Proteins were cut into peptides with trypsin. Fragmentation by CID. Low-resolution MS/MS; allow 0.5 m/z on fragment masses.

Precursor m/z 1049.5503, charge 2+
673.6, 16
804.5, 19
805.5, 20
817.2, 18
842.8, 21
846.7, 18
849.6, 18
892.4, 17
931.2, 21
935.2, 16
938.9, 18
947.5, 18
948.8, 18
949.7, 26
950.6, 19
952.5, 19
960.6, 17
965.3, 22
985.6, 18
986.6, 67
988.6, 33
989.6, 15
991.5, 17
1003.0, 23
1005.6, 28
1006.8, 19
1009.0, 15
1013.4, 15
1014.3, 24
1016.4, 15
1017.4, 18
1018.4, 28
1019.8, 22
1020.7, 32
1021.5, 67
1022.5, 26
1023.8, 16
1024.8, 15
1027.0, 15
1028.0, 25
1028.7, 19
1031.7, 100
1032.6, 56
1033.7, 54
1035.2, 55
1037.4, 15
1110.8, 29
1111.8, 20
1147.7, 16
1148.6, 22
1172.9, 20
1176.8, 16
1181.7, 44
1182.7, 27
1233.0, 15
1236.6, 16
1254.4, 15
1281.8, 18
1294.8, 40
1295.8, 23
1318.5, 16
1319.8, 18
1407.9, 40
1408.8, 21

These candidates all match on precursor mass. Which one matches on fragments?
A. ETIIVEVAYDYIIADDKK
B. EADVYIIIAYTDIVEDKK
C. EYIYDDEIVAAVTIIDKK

B
The number of matched b and y ions is 2 for A, 11 for B and 1 for C.

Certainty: 99%
Ions assigned: y7 846.7 | y8 947.5 | y9 1110.8 | y10 1181.7 | y11 1294.8 | y12 1407.9 | y14^2 842.8 | y16^2 949.7 | b7 804.5 | b9 988.6 | b9 M+1 989.6 | y9 M+1 1111.8 | y10 M+1 1182.7 | y11 M+1 1295.8 | y12 M+1 1408.8